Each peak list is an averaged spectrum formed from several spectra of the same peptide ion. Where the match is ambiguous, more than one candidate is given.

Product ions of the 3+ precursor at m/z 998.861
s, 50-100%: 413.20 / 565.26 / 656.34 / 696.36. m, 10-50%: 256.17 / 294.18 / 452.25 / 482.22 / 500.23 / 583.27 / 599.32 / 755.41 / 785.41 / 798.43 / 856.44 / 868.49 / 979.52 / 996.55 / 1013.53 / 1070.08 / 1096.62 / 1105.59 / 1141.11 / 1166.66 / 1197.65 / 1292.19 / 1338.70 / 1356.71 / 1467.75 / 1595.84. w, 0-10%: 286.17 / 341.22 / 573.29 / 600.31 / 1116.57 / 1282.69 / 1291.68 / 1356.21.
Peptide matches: {"[+27.9949]-AALESTLAAITESLKEGDAVQLVGFGTFK": "70%", "AALES[+27.9949]TLAAITESLKEGDAVQLVGFGTFK": "30%"}
The peaks do not settle the modification site.
From protein: DNA-binding protein HU-alpha (hupA, P0ACF0); Location: 23-51; Taxon: Escherichia coli
Explained peaks for the leading candidate:
* 413.20 = b4
* 656.34 = y6
* 696.36 = b7-H2O
* 583.27 = b6-H2O
* 755.41 = y7
* 256.17 = a3
* 785.41 = b8
* 868.49 = y8
* 1338.70 = y13
* 452.25 = y4
* 599.32 = y5
* 996.55 = y9
* 482.22 = b5-H2O
* 1141.11 = y22²⁺
* 856.44 = b9
* 1467.75 = y14
* 1292.19 = y25²⁺ M+1
* 1105.59 = y21²⁺
* 1197.65 = y23²⁺
* 979.52 = y9-NH3
* 1070.08 = y20²⁺
* 294.18 = y2
* 1356.71 = y26²⁺ M+1
* 1595.84 = y15
* 798.43 = y15²⁺
* 1166.66 = y11
* 1013.53 = y19²⁺
* 500.23 = b5
* 1291.68 = y25²⁺
* 1282.69 = y25-H2O²⁺
* 1356.21 = y26²⁺
* 286.17 = int(TLA)
* 341.22 = int(VQL)

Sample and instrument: The material is from Escherichia coli. The peptide ions were fragmented by HCD.